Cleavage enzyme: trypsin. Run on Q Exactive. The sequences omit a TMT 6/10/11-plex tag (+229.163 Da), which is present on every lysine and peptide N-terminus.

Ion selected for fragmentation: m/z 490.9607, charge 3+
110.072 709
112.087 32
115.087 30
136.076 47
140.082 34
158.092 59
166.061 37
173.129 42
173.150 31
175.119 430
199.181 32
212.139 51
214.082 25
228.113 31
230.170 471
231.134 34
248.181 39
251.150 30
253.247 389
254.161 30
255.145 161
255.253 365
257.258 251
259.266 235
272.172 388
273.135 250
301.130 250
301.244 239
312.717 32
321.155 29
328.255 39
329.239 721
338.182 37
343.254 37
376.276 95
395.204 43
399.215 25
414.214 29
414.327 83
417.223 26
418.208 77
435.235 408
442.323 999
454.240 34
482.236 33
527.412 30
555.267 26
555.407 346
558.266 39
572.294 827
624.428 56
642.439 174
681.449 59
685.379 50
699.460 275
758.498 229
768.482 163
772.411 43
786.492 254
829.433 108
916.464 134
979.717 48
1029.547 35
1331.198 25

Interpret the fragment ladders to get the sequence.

In neutral form, the 3+ precursor at m/z 490.9607 has a mass of 1469.860 Da.

y ions read from the C-terminal end; the starting point is water plus a proton (19.018):
y1 175.119: +156.101 = R
y2 272.172: +97.053 = P
y3 435.235: +163.063 = Y
y4 572.294: +137.059 = H
y5 685.379: +113.085 = L/I
y6 772.411: +87.032 = S
y7 829.433: +57.022 = G
y8 916.464: +87.031 = S
y9 1029.547: +113.083 = L/I
Last y ion to MH+: 441.32 = a gap consistent with L/I + V, after taking off the terminal +229.16

In the b series, reading runs from the N-terminus and begins at a proton (1.007):
b1 329.239: +328.232 = V with the terminal +229.16
b2 442.323: +113.084 = L/I
b3 555.407: +113.084 = L/I
b4 642.439: +87.032 = S
b5 699.460: +57.021 = G
b6 786.492: +87.032 = S

Spectrum assigned to VLISGSIHYPR (calc. 1469.856 Da). The ladders do not distinguish L from I.

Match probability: 0.99
Ion assignments: y1 = 175.119 | y2 = 272.172 | y3 = 435.235 | y4 = 572.294 | y5 = 685.379 | y6 = 772.411 | y7 = 829.433 | y8 = 916.464 | y9 = 1029.547 | b1 = 329.239 | b2 = 442.323 | b3 = 555.407 | b4 = 642.439 | b5 = 699.460 | b6 = 786.492 | y1-17 = 158.092 | y2-18 = 254.161 | y2-17 = 255.145 | y3-18 = 417.223 | y3-17 = 418.208 | y4-17 = 555.267 | b4-18 = 624.428 | b5-18 = 681.449 | b6-18 = 768.482 | a1 = 301.244 | a2 = 414.327 | a3 = 527.412 | a6 = 758.498 | IH internal = 251.150 | HY-28 internal = 273.135 | HY internal = 301.130 | SIH internal = 338.182 | GSIH internal = 395.204 | IHY internal = 414.214 | H immonium = 110.072 | R-17 immonium = 112.087 | Y immonium = 136.076 | cleaved tag = 230.170